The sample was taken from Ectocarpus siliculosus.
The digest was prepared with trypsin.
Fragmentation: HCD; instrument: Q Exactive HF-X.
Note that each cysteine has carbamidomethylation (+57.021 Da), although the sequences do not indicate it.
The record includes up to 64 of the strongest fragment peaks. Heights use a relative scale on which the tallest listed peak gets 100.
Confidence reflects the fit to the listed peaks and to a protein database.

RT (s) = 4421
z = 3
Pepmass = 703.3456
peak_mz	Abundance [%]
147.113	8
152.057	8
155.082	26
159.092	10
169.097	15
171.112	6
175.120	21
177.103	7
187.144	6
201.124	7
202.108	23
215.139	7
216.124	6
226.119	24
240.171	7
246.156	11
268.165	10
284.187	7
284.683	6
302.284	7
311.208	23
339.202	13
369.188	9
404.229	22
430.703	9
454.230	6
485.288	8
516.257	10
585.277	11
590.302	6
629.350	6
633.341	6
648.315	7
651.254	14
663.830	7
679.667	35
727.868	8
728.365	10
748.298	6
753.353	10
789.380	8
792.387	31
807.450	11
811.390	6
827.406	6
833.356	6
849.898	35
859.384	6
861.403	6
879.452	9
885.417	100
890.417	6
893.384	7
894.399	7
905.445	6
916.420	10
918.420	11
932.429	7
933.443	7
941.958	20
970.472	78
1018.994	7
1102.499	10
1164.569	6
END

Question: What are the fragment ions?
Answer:
175.12  y1 +R
807.45  y6
404.23  y6^2+
590.30  y9^2+ +AWD
663.83  y10^2+ +F
727.87  y11^2+ +Q
792.39  y12^2+ +E
849.90  y13^2+ +D
885.42  y14^2+ +A
941.96  y15^2+ +I
970.47  y16^2+ +G
1018.99  y17^2+ +P
679.67  y17^3+
169.10  b2 +AP
226.12  b3 +G
339.20  b4 +I
905.45  y7-NH3
933.44  y15-NH3^2+
311.21  a4
155.08  internal PG
171.11  internal GI
268.17  internal PGI
454.23  internal PGIAD
159.09  immonium W
728.37  y11^2+ iso1

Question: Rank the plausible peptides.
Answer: APGIADEQFAWDSREFLR
Certainty: near certain, 99%